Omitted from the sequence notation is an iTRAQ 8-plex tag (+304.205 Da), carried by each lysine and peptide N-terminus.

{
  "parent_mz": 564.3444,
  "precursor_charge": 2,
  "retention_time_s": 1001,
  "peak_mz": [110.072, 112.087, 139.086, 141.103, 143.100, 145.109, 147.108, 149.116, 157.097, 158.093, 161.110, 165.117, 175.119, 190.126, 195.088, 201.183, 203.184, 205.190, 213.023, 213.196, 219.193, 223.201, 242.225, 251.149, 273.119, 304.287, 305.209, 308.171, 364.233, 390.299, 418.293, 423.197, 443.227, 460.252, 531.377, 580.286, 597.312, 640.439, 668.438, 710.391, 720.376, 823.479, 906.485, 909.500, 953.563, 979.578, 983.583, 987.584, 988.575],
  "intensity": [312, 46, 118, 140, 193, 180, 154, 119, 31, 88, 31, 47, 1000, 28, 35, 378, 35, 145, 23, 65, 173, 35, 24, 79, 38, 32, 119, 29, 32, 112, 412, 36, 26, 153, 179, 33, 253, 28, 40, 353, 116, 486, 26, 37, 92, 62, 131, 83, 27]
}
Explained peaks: y1 (175.12), y4 (460.25), y5 (597.31), y6 (710.39), b1 (418.29), b2 (531.38), b3 (668.44), b6 (953.56), y1-NH3 (158.09), y2-NH3 (273.12), y4-NH3 (443.23), y5-NH3 (580.29), a1 (390.30), a3 (640.44), int HG (195.09), int LH (251.15), int LHG (308.17), int HGLD (423.20), imm H (110.07), imm R-NH3 (112.09), cleaved tag (305.21)
Match: ILHGLDR (0.85)
Modified residues: only the fixed ones
Formula: C43[13C]7H86N15[15N]O13
Mass error: -2.0 ppm
Explained intensity: 54%
Backbone bonds with an ion: 4 of 6
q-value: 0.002
Measured neutral mass: 1126.674 Da
Order not fixed by the main ion series: G4-D6

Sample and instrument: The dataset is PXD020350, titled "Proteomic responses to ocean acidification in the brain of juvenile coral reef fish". Organism(s): Acanthochromis polyacanthus. Recorded for this sample: material: whole brain; time: juvenile, 5 weeks old; extract: protein, tryptic peptides, SCX fractionated; mixed channels: control and elevated CO2 (short-term, long-term, inter-generational) for sensitive and tolerant parental phenotypes. The proteins were cleaved with trypsin. The instrument in this experiment was Q Exactive HF.